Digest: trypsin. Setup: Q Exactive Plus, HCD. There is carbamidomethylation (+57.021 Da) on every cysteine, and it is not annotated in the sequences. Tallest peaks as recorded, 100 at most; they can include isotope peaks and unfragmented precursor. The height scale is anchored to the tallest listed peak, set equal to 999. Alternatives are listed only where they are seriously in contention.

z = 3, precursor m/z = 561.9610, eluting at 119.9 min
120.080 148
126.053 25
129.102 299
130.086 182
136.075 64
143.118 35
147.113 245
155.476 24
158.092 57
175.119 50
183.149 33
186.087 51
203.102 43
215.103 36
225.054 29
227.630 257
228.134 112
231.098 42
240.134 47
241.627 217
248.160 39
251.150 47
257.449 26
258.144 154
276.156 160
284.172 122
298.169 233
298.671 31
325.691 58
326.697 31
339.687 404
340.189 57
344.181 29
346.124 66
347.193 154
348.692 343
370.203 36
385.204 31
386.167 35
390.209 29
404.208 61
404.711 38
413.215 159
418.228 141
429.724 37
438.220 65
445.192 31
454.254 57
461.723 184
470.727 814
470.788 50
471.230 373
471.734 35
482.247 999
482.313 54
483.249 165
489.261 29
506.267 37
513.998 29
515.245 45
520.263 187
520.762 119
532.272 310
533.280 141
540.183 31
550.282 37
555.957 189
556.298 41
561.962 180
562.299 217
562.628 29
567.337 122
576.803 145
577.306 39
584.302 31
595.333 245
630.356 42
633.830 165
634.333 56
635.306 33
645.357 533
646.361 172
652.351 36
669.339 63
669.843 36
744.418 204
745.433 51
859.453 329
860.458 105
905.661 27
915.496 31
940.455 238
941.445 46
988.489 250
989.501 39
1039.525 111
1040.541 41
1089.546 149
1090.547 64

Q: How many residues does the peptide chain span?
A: 15 amino acid residues.

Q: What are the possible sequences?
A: SRTHLTEDVINAAEK
Conf.: confident

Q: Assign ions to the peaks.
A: y1 at 147.11, y2 at 276.16, y3 at 347.19, y4 at 418.23, y5 at 532.27, y6 at 645.36, y7 at 744.42, y8 at 859.45, y9 at 988.49, y10 at 1089.55, b4 at 482.25, b4²⁺ at 241.63, b5 at 595.33, b5²⁺ at 298.17, b6²⁺ at 348.69, b7²⁺ at 413.22, b8 at 940.46, b8²⁺ at 470.73, b9 at 1039.53, b9²⁺ at 520.26, b10²⁺ at 576.80, b11²⁺ at 633.83, b12²⁺ at 669.34, y1-H2O at 129.10, y1-NH3 at 130.09, y2-H2O at 258.14, y5-NH3 at 515.25, b6-H2O²⁺ at 339.69, b7-H2O²⁺ at 404.21, b8-H2O²⁺ at 461.72, a4 at 454.25, a5 at 567.34, precursor-H2O³⁺ at 555.96, precursor³⁺ at 561.96, int NA-CO at 158.09, int NA at 186.09, int TE-CO at 203.10, int DV at 215.10, int IN at 228.13, int TE at 231.10, int HL at 251.15, int LTE at 344.18, int TED at 346.12, int NAAE at 386.17, int TEDV at 445.19, b5²⁺ iso1 at 298.67, b6-H2O²⁺ iso1 at 340.19, b7-H2O²⁺ iso1 at 404.71, b8²⁺ iso1 at 471.23, b8²⁺ iso2 at 471.73, b4 iso1 at 483.25, b9²⁺ iso1 at 520.76, y5 iso1 at 533.28, precursor³⁺ iso1 at 562.30, precursor³⁺ iso2 at 562.63, b10²⁺ iso1 at 577.31, b11²⁺ iso1 at 634.33, y6 iso1 at 646.36, b12²⁺ iso1 at 669.84, y8 iso1 at 860.46, y9 iso1 at 989.50, y10 iso1 at 1090.55

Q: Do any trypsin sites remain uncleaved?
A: 1 missed: after R2.

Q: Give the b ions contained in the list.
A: b4, b5, b6, b7, b8, b9, b10, b11 and b12.

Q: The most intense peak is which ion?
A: m/z 482.247: b4, the first 4 residues (SRTH), charge 1+.